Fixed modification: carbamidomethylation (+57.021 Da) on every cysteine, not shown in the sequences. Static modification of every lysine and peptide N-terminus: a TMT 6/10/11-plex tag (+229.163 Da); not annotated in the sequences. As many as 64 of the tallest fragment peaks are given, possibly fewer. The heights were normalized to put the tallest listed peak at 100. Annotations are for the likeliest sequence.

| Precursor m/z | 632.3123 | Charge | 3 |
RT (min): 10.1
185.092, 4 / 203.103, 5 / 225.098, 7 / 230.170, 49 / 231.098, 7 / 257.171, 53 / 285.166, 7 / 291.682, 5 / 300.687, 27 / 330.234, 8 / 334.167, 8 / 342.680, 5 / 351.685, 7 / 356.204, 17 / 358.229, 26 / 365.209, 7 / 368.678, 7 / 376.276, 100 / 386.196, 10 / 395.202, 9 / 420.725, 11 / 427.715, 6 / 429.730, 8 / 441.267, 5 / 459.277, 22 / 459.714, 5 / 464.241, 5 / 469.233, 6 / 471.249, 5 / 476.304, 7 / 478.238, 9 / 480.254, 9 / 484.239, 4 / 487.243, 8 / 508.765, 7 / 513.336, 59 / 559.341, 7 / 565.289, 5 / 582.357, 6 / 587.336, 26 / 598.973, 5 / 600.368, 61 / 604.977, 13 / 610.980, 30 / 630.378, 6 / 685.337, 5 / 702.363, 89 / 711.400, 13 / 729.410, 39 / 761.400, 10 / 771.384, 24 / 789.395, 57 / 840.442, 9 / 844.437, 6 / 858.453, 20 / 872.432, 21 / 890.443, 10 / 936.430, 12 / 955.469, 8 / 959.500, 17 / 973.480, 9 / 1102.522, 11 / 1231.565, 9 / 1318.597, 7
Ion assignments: 376.276 y1 +K; 513.336 y2 +H; 257.171 y2^2; 600.368 y3 +S; 300.687 y3^2; 729.410 y4 +E; 365.209 y4^2; 858.453 y5 +E; 429.730 y5^2; 959.500 y6 +T; 480.254 y6^2; 358.229 b1 +Q; 459.277 b2 +T; 587.336 b3 +Q; 702.363 b4 +D; 789.395 b5 +S; 936.430 b6 +M(ox); 582.357 y3-H2O; 291.682 y3-H2O^2; 711.400 y4-H2O; 356.204 y4-H2O^2; 840.442 y5-H2O; 420.725 y5-H2O^2; 471.249 y6-H2O^2; 441.267 b2-H2O; 685.337 b4-NH3; 771.384 b5-H2O; 872.432 b6-CH4SO; 973.480 b7-CH4SO; 1102.522 b8-CH4SO; 1231.565 b9-CH4SO; 1318.597 b10-CH4SO; 330.234 a1; 559.341 a3; 761.400 a5; 610.980 prec-CH4SO^3; 203.103 internal TE-CO; 225.098 internal SH; 231.098 internal TE; 230.170 intact tag
Rank 1: QTQDSM(ox)TEESHK
Posterior probability: 0.99
Also possible: none
Modifications: oxidation on M6
Formula: C71[13C]8H129N19[15N]2O30S
Precursor error: +0.4 ppm
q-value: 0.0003
Source protein: SPARC-like protein 1 (Sparcl1, P24054)
Residues whose order the peaks leave open: none

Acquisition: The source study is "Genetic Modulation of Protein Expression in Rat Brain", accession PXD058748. Source organism: Rattus norvegicus. Recorded for this sample: material: whole brain. Protease for the digest: trypsin. Recorded with HCD fragmentation (instrument: Orbitrap Fusion).